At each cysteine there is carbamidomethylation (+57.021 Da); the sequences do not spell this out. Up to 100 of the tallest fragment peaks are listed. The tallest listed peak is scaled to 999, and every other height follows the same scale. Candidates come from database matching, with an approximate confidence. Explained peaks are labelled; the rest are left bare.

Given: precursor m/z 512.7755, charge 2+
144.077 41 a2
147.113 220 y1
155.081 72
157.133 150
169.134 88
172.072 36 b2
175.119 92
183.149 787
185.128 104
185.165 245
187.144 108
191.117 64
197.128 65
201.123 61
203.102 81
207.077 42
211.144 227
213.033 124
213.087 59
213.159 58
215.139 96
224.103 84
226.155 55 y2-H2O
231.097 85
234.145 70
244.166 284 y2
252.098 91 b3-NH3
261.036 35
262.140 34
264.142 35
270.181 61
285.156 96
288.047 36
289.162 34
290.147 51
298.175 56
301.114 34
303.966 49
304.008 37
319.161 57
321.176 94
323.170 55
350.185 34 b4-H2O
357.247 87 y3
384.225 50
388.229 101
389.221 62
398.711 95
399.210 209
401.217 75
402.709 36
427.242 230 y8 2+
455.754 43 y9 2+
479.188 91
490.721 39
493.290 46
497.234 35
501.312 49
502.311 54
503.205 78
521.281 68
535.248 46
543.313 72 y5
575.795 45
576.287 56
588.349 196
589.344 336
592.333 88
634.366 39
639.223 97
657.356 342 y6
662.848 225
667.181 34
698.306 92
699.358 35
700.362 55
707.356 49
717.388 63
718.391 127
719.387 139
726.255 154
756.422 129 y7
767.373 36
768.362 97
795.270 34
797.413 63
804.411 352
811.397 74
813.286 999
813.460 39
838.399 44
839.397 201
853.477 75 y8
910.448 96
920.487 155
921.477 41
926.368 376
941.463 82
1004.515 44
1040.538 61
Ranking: {"NGPVNADLPK": "99%"}
Modified residues: none | Chemical formula: C44H73N13O15 | Precursor error: +1.5 ppm | Matched intensity: 16% | Bonds covered: 8 of 9 | Source protein: Golgin A4 (GOLGA4, A0A3Q1N365) | Protein positions: 287-296 | Species: Bos taurus | Order not shown by the fragments: A6-D7

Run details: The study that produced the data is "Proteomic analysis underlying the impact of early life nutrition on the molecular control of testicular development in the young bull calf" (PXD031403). The sample was obtained from Bos taurus. Experimental condition: material: testes parenchyma. Digested with trypsin. Instrument: Q Exactive, HCD.